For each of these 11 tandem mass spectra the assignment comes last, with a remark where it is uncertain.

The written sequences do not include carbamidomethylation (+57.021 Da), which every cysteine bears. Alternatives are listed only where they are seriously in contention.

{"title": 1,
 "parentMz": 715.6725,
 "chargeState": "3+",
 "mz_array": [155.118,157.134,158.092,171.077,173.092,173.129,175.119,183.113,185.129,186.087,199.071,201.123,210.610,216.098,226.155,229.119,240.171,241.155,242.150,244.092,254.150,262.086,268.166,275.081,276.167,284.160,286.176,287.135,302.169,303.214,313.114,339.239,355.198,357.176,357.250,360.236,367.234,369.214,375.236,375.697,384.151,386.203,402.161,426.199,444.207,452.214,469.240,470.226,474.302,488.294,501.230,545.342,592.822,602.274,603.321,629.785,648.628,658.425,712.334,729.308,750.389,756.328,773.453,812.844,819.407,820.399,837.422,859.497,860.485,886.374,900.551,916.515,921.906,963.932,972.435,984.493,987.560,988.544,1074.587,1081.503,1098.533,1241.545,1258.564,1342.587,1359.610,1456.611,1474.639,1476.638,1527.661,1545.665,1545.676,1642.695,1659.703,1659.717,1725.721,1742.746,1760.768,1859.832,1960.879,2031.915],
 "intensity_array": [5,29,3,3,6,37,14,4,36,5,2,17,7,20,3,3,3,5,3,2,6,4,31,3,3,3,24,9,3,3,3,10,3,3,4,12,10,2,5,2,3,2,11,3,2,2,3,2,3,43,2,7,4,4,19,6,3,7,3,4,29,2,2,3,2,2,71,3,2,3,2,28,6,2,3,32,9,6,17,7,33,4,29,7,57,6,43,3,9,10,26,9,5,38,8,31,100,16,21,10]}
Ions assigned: 157.134 -> a2+; 158.092 -> y1-NH3+; 173.092 -> internal AT; 173.129 -> internal TV-CO; 175.119 -> y1+; 183.113 -> internal TV-H2O; 185.129 -> b2+; 186.087 -> internal NA; 201.123 -> internal TV; 216.098 -> internal TN; 244.092 -> internal DQ; 262.086 -> internal TC; 268.166 -> b3-H2O+; 275.081 -> internal CN; 284.160 -> internal TVT-H2O; 286.176 -> b3+; 287.135 -> internal TNA; 302.169 -> internal TVT; 303.214 -> y2+; 360.236 -> y3+; 367.234 -> b4-H2O+; 375.697 -> y6++; 386.203 -> internal VTNA; 402.161 -> internal TNAD; 488.294 -> y4+; 603.321 -> y5+; 629.785 -> y10++; 729.308 -> y12-NH3++; 750.389 -> y6+; 819.407 -> y7-H2O+; 820.399 -> y7-NH3+; 837.422 -> y7+; 921.906 -> y16-NH3++; 972.435 -> y17-NH3++; 984.493 -> y8+; 1081.503 -> y9-NH3+; 1098.533 -> y9+; 1241.545 -> y10-NH3+; 1258.564 -> y10+; 1342.587 -> y11-NH3+; 1359.610 -> y11+; 1474.639 -> y12+; 1527.661 -> y13-H2O+; 1545.676 -> y13+; 1642.695 -> y14-NH3+; 1659.717 -> y14+; 1742.746 -> y15-H2O+; 1760.768 -> y15+; 1859.832 -> y16+; 1960.879 -> y17+; 2031.915 -> y18+
ID: LATVTNADTCNFSFDQGKR (99%)
Theoretical neutral mass: 2143.9957 Da
Precursor error: +0.0 ppm

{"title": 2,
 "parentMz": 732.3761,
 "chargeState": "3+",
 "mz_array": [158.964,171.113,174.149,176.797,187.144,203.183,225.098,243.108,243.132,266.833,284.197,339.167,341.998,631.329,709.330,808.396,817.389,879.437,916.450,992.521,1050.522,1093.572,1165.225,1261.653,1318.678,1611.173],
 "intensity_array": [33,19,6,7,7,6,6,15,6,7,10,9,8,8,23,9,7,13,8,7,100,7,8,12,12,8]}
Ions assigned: 225.098 -> b2-H2O+; 243.108 -> b2+; 284.197 -> internal LAV; 339.167 -> b3-NH3+; 631.329 -> y11++; 709.330 -> y5+; 808.396 -> y6+; 879.437 -> y7+; 916.450 -> b9-H2O+; 992.521 -> y8+; 1093.572 -> y9+; 1261.653 -> y11+; 1318.678 -> y12+
ID: QNLSSLSFGPATLAVHDYFK (90%)
Theoretical neutral mass: 2194.1059 Da
Precursor error: +0.3 ppm

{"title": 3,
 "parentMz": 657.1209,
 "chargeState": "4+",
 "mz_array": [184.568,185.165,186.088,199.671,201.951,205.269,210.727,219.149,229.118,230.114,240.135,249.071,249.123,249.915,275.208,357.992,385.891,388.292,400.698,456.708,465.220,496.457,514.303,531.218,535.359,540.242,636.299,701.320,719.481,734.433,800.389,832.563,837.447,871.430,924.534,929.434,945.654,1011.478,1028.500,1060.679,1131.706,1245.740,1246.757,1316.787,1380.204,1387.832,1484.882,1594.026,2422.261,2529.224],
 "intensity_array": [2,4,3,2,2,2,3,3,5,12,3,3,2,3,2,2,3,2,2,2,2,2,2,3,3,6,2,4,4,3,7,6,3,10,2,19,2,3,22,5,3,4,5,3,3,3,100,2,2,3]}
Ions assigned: 186.088 -> internal AN; 229.118 -> internal VE; 240.135 -> internal PAA; 275.208 -> y2+; 388.292 -> y3+; 400.698 -> b8++; 456.708 -> b9-NH3++; 465.220 -> b9++; 535.359 -> y4+; 540.242 -> internal PAANAD; 701.320 -> b7+; 719.481 -> y6+; 734.433 -> y14-NH3++; 800.389 -> b8+; 832.563 -> y7+; 929.434 -> b9+; 945.654 -> y8+; 1011.478 -> b10-NH3+; 1028.500 -> b10+; 1060.679 -> y9+; 1131.706 -> y10+; 1316.787 -> y12+; 1387.832 -> y13+; 1484.882 -> y14+
ID: TKENGGNVEVIPAANADILALFLKK (99%)
Theoretical neutral mass: 2624.4538 Da
Precursor error: +0.3 ppm

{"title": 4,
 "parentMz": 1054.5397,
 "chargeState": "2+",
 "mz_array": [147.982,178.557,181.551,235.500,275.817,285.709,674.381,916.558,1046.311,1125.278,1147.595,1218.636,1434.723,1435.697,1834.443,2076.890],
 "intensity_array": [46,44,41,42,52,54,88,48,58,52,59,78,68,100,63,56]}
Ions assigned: 674.381 -> b7+; 1147.595 -> y13+; 1218.636 -> y14+; 1434.723 -> b15+
ID: STITTGLSEASSGIEVAGAATGK (60%)

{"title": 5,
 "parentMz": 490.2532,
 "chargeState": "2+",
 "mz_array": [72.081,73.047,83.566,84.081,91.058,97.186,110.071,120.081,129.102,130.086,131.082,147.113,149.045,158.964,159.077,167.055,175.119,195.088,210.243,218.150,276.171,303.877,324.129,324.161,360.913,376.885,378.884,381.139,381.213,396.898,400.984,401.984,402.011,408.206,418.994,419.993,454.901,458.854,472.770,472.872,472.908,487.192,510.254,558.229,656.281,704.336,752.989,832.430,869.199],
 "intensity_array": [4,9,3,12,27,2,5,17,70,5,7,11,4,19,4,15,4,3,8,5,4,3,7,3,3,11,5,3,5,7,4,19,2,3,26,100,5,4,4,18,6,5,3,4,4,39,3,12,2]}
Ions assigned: 84.081 -> Imm-K-NH3; 110.071 -> Imm-H; 120.081 -> Imm-F; 129.102 -> y1-H2O+; 130.086 -> y1-NH3+; 147.113 -> y1+; 218.150 -> y2+; 276.171 -> b2+; 324.129 -> internal GHE; 324.161 -> y5++; 381.213 -> y3+; 408.206 -> y7-NH3++; 487.192 -> internal GHEY; 510.254 -> y4+; 704.336 -> y6+; 832.430 -> y7+
ID: FKGHEYAK (99%)
Theoretical neutral mass: 978.4923 Da
Precursor error: -0.5 ppm

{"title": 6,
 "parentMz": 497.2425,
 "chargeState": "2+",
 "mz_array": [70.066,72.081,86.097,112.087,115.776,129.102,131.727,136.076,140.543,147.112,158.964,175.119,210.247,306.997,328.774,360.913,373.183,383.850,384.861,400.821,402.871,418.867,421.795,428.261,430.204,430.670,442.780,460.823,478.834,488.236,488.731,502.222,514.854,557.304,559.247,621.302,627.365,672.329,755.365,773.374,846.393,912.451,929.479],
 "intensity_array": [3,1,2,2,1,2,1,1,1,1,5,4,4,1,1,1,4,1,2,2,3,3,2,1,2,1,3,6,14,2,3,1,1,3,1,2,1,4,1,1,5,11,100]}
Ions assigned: 86.097 -> Imm-L/I; 112.087 -> Imm-R-NH3; 175.119 -> y1+; 373.183 -> b3+; 428.261 -> y4-CH4SO+; 488.236 -> prec-H2O++; 488.731 -> prec-NH3++; 502.222 -> b4+; 557.304 -> y5-CH4SO+; 559.247 -> b5+; 621.302 -> y5+; 672.329 -> b6+; 755.365 -> b7-CH4SO+; 773.374 -> y7-CH4SO+
ID: RTDEGLM[+15.9949]R (90%)
Theoretical neutral mass: 992.4709 Da
Precursor error: -0.5 ppm

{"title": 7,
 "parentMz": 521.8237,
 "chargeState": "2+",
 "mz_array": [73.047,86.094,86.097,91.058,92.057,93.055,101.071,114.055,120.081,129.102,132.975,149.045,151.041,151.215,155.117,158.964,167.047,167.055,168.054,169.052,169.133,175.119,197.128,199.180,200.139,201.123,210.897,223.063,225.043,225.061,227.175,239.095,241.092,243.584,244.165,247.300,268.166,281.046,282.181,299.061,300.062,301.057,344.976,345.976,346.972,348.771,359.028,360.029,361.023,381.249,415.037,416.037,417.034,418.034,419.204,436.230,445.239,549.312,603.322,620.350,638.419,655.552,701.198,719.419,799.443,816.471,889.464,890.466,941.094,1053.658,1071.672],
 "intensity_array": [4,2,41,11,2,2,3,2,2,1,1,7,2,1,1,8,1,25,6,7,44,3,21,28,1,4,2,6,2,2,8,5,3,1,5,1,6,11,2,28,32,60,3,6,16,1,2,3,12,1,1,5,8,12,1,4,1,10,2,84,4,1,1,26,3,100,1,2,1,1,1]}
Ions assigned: 86.097 -> Imm-L/I; 120.081 -> Imm-F; 169.133 -> internal PV-CO; 175.119 -> y1+; 197.128 -> internal PV; 199.180 -> a2+; 227.175 -> b2+; 268.166 -> internal PVA; 381.249 -> internal LPVA; 419.204 -> y3-NH3+; 436.230 -> y3+; 549.312 -> y4+; 603.322 -> y5-NH3+; 620.350 -> y5+; 719.419 -> y6+; 799.443 -> y7-NH3+; 816.471 -> y7+
ID: LLPVALNFR (99%)
Theoretical neutral mass: 1041.6335 Da
Precursor error: -0.6 ppm

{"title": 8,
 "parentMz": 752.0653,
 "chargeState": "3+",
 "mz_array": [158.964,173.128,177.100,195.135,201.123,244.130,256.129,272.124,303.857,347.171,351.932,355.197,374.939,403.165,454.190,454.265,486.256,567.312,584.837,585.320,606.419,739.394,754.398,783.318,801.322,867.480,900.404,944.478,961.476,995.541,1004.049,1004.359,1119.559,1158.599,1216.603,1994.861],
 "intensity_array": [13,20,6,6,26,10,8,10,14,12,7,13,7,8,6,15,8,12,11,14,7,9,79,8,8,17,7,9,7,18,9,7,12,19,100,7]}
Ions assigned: 173.128 -> a2+; 201.123 -> b2+; 256.129 -> internal PSA; 355.197 -> internal VPSA; 454.265 -> internal PSAVV; 486.256 -> b5+; 567.312 -> b6-H2O+; 585.320 -> b6+; 961.476 -> y9+; 1119.559 -> y11+; 1216.603 -> y12+
ID: TVVADVPSAVVPSASEDDVVIGK (90%)
Theoretical neutral mass: 2253.1740 Da
Precursor error: +0.0 ppm

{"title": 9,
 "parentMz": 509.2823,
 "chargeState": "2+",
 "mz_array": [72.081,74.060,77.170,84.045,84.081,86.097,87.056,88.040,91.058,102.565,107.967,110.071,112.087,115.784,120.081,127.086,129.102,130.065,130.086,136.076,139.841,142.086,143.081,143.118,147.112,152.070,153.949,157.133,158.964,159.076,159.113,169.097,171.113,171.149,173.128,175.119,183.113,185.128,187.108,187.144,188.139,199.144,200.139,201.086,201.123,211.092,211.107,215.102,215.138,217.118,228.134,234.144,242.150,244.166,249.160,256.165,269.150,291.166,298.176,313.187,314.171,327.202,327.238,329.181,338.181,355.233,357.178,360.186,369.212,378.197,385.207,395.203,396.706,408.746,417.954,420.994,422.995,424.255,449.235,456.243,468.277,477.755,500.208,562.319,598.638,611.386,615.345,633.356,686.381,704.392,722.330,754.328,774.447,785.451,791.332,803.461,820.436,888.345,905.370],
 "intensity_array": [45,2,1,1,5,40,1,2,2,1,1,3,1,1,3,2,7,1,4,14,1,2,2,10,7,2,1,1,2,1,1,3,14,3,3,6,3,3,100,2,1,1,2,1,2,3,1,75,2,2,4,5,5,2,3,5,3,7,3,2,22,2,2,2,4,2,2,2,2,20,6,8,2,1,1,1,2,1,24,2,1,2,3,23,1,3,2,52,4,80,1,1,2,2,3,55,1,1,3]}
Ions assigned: 72.081 -> Imm-V; 84.081 -> Imm-K-NH3; 86.097 -> Imm-L/I; 88.040 -> a1+; 129.102 -> y1-H2O+; 130.086 -> y1-NH3+; 143.081 -> internal AA; 143.118 -> internal VA-CO; 147.112 -> y1+; 157.133 -> internal AL-CO; 159.076 -> internal AS; 171.113 -> internal VA; 171.149 -> internal VV-CO; 185.128 -> internal AL; 187.108 -> a2+; 199.144 -> internal VV; 215.102 -> b2+; 217.118 -> y2-NH3+; 234.144 -> y2+; 242.150 -> internal VAA; 256.165 -> internal AAL; 291.166 -> y3+; 314.171 -> b3+; 327.202 -> internal AALA; 329.181 -> internal LASG; 355.233 -> internal VAAL; 360.186 -> y4-H2O+; 378.197 -> y4+; 385.207 -> b4+; 449.235 -> y5+; 456.243 -> b5+; 562.319 -> y6+; 615.345 -> y7-H2O+; 633.356 -> y7+; 686.381 -> y8-H2O+; 704.392 -> y8+; 785.451 -> y9-H2O+; 803.461 -> y9+
ID: DVVAALASGSK (99%)
Theoretical neutral mass: 1016.5502 Da
Precursor error: -0.2 ppm

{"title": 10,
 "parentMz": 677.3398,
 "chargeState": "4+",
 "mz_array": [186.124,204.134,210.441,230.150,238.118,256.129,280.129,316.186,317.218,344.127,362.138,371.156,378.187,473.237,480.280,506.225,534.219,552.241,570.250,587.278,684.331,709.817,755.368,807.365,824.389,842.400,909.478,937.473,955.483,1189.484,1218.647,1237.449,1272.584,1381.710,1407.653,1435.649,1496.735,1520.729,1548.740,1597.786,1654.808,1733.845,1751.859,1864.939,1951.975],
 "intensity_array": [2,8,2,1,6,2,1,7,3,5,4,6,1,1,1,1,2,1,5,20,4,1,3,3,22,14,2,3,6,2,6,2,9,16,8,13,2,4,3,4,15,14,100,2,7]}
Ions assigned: 186.124 -> y2-H2O+; 204.134 -> y2+; 230.150 -> b2+; 238.118 -> internal PAS-H2O; 256.129 -> internal PAS; 317.218 -> y3+; 371.156 -> internal PGTD; 378.187 -> b8++; 473.237 -> b5+; 480.280 -> y4+; 534.219 -> internal PGTDY; 570.250 -> b6-NH3+; 587.278 -> b6+; 684.331 -> b7+; 755.368 -> b8+; 824.389 -> b9-H2O+; 842.400 -> b9+; 937.473 -> b10-H2O+; 955.483 -> b10+; 1218.647 -> y10+; 1381.710 -> y11+; 1496.735 -> y12+; 1597.786 -> y13+; 1654.808 -> y14+; 1733.845 -> y15-H2O+; 1751.859 -> y15+; 1864.939 -> y16+; 1951.975 -> y17+
ID: TKGDANPASIPGTDYPIREENYIGK (99%)
Theoretical neutral mass: 2705.3297 Da
Precursor error: +0.2 ppm

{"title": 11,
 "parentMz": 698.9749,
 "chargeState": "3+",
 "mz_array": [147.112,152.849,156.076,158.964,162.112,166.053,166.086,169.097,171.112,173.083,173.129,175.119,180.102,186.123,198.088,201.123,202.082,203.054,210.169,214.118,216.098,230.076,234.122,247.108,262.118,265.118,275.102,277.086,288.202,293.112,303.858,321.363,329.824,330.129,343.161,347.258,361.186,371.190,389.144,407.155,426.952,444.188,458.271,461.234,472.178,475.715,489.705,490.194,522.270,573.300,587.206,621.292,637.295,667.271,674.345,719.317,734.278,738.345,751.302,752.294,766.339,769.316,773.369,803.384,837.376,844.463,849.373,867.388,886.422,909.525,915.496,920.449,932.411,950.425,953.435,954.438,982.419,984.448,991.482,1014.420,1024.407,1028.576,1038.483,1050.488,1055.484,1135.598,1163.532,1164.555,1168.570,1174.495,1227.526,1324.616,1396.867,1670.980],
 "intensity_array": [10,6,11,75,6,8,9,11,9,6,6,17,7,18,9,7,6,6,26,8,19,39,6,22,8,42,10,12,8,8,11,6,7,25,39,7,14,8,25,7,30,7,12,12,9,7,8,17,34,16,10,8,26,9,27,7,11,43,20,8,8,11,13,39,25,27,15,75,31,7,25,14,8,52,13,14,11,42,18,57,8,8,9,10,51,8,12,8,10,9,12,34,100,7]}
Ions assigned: 175.119 -> y1+; 265.118 -> a2+; 275.102 -> b2-H2O+; 288.202 -> y2+; 293.112 -> b2+; 361.186 -> internal NFV; 389.144 -> b3-H2O+; 407.155 -> b3+; 458.271 -> y4-CH4SO+; 490.194 -> b4-H2O+; 522.270 -> y4+; 573.300 -> y5-CH4SO+; 637.295 -> y5+; 674.345 -> y6-CH4SO+; 738.345 -> y6+; 751.302 -> b6-H2O+; 752.294 -> b6-NH3+; 769.316 -> b6+; 803.384 -> y7-CH4SO+; 849.373 -> y7-H2O+; 867.388 -> y7+; 950.425 -> y8-CH4SO+; 982.419 -> b8+; 1014.420 -> y8+; 1163.532 -> y10-CH4SO+; 1227.526 -> y10+
ID: EYNTNFVNVM[+15.9949]ETDSM[+15.9949]LR (99%)
Theoretical neutral mass: 2093.9034 Da
Precursor error: -0.3 ppm

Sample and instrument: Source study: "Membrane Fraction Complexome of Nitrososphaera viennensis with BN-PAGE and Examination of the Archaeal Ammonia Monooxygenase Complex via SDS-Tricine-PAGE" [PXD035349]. Sample origin: Nitrososphaera viennensis EN76. The study characterises the membrane protein complexes of the ammonia-oxidizing archaeon Nitrososphaera viennensis to determine the subunit composition of the ammonia monooxygenase (AMO) complex. Membrane proteins from bioreactor-grown cells were separated by blue native PAGE, and gel bands were analysed by proteomics. The main AMO band was further resolved by SDS-Tricine-PAGE, and an AmoC band was digested with trypsin, chymotrypsin or GluC to distinguish AmoC homologs. Membrane fractions were isolated by ultracentrifugation, solubilised with DDM and separated by 3-12% BN-PAGE or 15% SDS-Tricine-PAGE. Gel bands were reduced, alkylated and digested with trypsin, chymotrypsin or GluC, then desalted on C18 StageTips. Analysis by nanoLC-MS/MS on a Q Exactive HF-X with HCD. Digestion: trypsin. Note that fragments of known charge are reported as if singly charged.